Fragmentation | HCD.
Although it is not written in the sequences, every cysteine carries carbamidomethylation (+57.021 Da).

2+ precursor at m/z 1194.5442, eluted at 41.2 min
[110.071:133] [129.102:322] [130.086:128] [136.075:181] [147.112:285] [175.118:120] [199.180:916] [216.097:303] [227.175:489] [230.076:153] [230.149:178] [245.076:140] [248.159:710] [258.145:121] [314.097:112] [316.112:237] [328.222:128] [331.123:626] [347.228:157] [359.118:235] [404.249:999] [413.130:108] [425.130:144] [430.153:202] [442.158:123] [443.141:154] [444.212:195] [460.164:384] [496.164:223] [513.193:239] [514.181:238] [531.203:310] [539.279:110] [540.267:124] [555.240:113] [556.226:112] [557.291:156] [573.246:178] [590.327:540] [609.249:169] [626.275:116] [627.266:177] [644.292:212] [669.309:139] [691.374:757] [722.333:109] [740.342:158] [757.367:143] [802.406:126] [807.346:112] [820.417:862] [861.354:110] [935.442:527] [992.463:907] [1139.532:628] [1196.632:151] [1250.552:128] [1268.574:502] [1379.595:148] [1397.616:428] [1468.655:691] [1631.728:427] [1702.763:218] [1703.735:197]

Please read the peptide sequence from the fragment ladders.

The precursor's neutral mass is 2387.074 Da, given m/z 1194.5442 and charge 2+.

y series, C-terminal residue first, counted from water plus a proton (19.018):
y1 147.112: +128.094 = K
y2 248.159: +101.047 = T
y3 347.228: +99.069 = V
y4 404.249: +57.021 = G
y5 590.327: +186.078 = W
y6 691.374: +101.047 = T
y7 820.417: +129.043 = E
y8 935.442: +115.025 = a gap consistent with D
y9 992.463: +57.021 = G
y10 1139.532: +147.069 = F
y11 1268.574: +129.042 = E
y12 1397.616: +129.042 = E
y13 1468.655: +71.039 = A
y14 1631.728: +163.073 = Y
y15 1702.763: +71.035 = A
MH+ exceeds the last y ion by 685.32, corresponding to residues not identified by this step

b series, N-terminal residue first, counted from a proton (1.007):
b2 227.175: +226.168 = a gap consistent with L/I + L/I
b3 328.222: +101.047 = T
b5 557.291: +229.069 = a gap that fits D + N (order open)
b7 757.367: +200.076 = a gap that fits A + E (order open)

From b 557.291, y 1702.763 and the neutral mass: 129.03 = E

Sequence with mass gaps: [gap 226.168]T[gap 229.069]EAYAEEFG[gap 115.025]ETWGVTK.

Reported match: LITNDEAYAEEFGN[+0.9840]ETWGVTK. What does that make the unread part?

The gap of 226.168 is LI, calculated 226.168.
The gap of 229.069 is ND, calculated 229.070.
The gap of 115.025 is N[+0.9840], calculated 115.027.
Whole peptide: calculated 2387.081 Da, measured 2387.074.

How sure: 0.99
Interpreted peaks: y1 (147.112), y2 (248.159), y3 (347.228), y4 (404.249), y5 (590.327), y6 (691.374), y7 (820.417), y8 (935.442), y9 (992.463), y10 (1139.532), y11 (1268.574), y12 (1397.616), y13 (1468.655), y14 (1631.728), y15 (1702.763), b2 (227.175), b3 (328.222), b5 (557.291), b7 (757.367), y1-H2O (129.102), y1-NH3 (130.086), y2-H2O (230.149), y7-H2O (802.406), y11-H2O (1250.552), y11-NH3(2+) (626.275), b5-H2O (539.279), b5-NH3 (540.267), b6-NH3 (669.309), b7-NH3 (740.342), b12-NH3 (1379.595), a2 (199.180), TN internal (216.097), ND internal (230.076), DE internal (245.076), GVT internal (258.145), DEA internal (316.112), TND internal (331.123), NDE internal (359.118), NDEA internal (430.153), TNDE internal (460.164), immonium Y (136.075)